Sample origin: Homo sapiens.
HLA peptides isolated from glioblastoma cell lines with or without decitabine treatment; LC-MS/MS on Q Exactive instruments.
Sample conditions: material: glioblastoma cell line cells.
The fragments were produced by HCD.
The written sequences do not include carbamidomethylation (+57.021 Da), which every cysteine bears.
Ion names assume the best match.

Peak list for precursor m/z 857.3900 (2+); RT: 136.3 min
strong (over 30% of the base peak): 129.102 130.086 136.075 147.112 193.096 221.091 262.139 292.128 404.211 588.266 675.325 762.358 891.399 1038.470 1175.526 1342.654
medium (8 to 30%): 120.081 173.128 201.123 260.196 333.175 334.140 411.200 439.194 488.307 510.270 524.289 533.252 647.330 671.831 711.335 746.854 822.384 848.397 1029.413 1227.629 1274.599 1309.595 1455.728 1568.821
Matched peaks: y1 147.112 | y2 262.139 | y3 333.175 | y4 404.211 | y5 533.252 | y7 762.358 | y8 891.399 | y9 1038.470 | y10 1175.526 | y10²⁺ 588.266 | y11 1274.599 | y12²⁺ 711.335 | y13²⁺ 746.854 | b2 221.091 | b3 292.128 | b4 439.194 | b6 675.325 | b7 822.384 | y1-H2O 129.102 | y1-NH3 130.086 | a2 193.096 | a4 411.200 | a6 647.330 | Imm-F 120.081 | Imm-Y 136.075
Suggested sequence: GYAFVHFETQEAADK at M+1 (probable, 90%)
PTMs: none; Monoisotopic mass: 1711.7842 Da; Precursor neutral mass: 1712.765 Da (M+1 peak); Order taken from the database: G1-Y2, T9-Q10